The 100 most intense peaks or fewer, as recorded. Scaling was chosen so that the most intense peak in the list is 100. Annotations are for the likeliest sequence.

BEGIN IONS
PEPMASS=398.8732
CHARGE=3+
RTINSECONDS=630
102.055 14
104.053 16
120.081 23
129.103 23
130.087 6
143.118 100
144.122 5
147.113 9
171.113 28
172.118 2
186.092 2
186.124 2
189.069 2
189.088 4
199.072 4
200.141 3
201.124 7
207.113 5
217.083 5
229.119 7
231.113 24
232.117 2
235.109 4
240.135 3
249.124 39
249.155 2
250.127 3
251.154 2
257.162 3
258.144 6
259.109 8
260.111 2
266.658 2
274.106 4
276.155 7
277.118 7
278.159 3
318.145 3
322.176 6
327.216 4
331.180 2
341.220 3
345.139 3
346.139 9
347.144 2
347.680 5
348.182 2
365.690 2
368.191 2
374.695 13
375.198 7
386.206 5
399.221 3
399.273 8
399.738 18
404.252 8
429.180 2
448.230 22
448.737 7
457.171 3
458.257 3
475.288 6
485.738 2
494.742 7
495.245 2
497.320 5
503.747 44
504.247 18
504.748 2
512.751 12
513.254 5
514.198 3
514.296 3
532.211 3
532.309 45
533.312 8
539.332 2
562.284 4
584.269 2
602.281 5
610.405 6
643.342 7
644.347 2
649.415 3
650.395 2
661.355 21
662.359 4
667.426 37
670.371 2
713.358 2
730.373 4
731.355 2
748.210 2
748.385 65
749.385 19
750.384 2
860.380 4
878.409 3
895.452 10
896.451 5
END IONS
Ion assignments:
ion	m/z
y1+ +K	147.113
y2+ +E	276.155
y3+ +K	404.252
y4+ +A	475.288
y5+ +G	532.309
y5++	266.658
y6+ +E	661.355
y6++	331.180
y7+ +S	748.385
y7++	374.695
y8+ +F	895.452
y8++	448.230
y9++ +E	512.751
y10++ +V	562.284
b2+ +AV	171.113
y1-H2O+	129.103
y1-NH3+	130.087
y2-H2O+	258.144
y4-NH3+	458.257
y5-H2O+	514.296
y6-H2O+	643.342
y6-H2O++	322.176
y7-H2O+	730.373
y7-NH3+	731.355
y7-H2O++	365.690
y9-H2O++	503.747
a2+	143.118
internal SE-CO	189.088
internal SE-H2O	199.072
internal AK	200.141
internal VE-CO	201.124
internal FS-CO	207.113
internal SE	217.083
internal VE	229.119
internal FS	235.109
internal EF-CO	249.124
internal GAK	257.162
internal EF-H2O	259.109
internal SEG	274.106
internal EF	277.118
internal SEGA	345.139
internal EGAK	386.206
E immonium	102.055
F immonium	120.081
a2+ isotope	144.122
b2+ isotope	172.118
internal EF-CO isotope	250.127
internal EF-H2O isotope	260.111
y7++ isotope	375.198
y9-H2O++ isotope	504.247
y9-H2O++ 2nd isotope	504.748
y9++ isotope	513.254
y5+ isotope	533.312
y6-H2O+ isotope	644.347
y6+ isotope	662.359
y7+ isotope	749.385
y7+ 2nd isotope	750.384
y8+ isotope	896.451
Best hit: AVEFSEGAKEK (99%)
Elemental formula: C52H83N13O19
Monoisotopic mass: 1193.5928 Da
Error: +4.1 ppm
Cleavages seen: 10 of 10
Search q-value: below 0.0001
From protein: Large ribosomal subunit protein uL15 (rpl15, Q6LXD1)
Taxon: Methanococcus maripaludis
Neutral mass: 1193.598 Da
Order taken from the database: none
Another precursor seems to contribute: MGIRPPK, 2+, precursor 399.74. Ions: b2+ 189.069, y3+ 341.220, y4+ 497.320, y5+ 610.405, y6+ 667.426

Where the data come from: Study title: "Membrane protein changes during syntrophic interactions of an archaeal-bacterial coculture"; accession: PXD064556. Organisms in this study: Nitratidesulfovibrio vulgaris str. Hildenborough and Methanococcus maripaludis S2. Sample conditions: treatment: monoculture; material: whole cells; medium: CCMA medium, anaerobic, 37 °C; time: stationary phase. Protease used: trypsin. The instrument in this experiment was Orbitrap Exploris 480; ions were fragmented by HCD.